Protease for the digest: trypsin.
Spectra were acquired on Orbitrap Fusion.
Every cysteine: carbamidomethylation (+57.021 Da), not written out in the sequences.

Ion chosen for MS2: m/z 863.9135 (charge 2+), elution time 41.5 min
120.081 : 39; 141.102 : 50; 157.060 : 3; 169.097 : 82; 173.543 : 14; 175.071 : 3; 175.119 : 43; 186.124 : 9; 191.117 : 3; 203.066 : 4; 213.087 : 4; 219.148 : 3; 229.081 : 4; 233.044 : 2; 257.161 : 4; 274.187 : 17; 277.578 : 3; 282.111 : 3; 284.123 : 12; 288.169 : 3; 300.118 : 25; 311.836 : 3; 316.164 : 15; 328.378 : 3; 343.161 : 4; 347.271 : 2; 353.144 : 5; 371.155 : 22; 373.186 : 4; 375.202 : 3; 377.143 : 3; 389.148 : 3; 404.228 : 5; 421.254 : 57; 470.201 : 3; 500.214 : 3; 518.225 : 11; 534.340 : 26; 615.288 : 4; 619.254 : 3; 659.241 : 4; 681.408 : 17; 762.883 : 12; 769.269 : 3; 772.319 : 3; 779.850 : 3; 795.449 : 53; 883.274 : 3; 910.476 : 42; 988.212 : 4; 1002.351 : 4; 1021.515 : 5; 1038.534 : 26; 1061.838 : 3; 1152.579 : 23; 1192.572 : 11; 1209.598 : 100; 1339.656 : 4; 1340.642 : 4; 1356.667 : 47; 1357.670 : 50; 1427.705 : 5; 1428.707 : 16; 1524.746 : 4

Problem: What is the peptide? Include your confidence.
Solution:
* SDPAFGNQDNFIFVR 0.99

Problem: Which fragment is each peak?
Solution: 120.081 immonium F, 141.102 int(PA-CO), 169.097 int(PA), 175.071 a2, 175.119 y1, 203.066 b2, 213.087 int(DP), 257.161 y2-NH3, 274.187 y2, 282.111 b3-H2O, 284.123 int(DPA), 300.118 b3, 316.164 int(PAF), 343.161 a4, 353.144 b4-H2O, 371.155 b4, 373.186 int(PAFG), 375.202 int(NFI), 377.143 int(DNF), 404.228 y3-NH3, 421.254 y3, 500.214 b5-H2O, 518.225 b5, 534.340 y4, 615.288 int(PAFGNQ), 681.408 y5, 762.883 y13^2, 795.449 y6, 910.476 y7, 1021.515 y8-NH3, 1038.534 y8, 1152.579 y9, 1192.572 y10-NH3, 1209.598 y10, 1356.667 y11, 1357.670 y11 iso1, 1427.705 y12, 1524.746 y13

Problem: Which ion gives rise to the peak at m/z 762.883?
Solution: m/z 762.883 is assigned as y13^2, that is, the last 13 residues (PAFGNQDNFIFVR), charge 2+.

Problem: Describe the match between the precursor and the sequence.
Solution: Compared with the calculated m/z (863.9128), the error amounts to +0.8 ppm.

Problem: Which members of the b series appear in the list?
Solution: b2, b3, b4 and b5.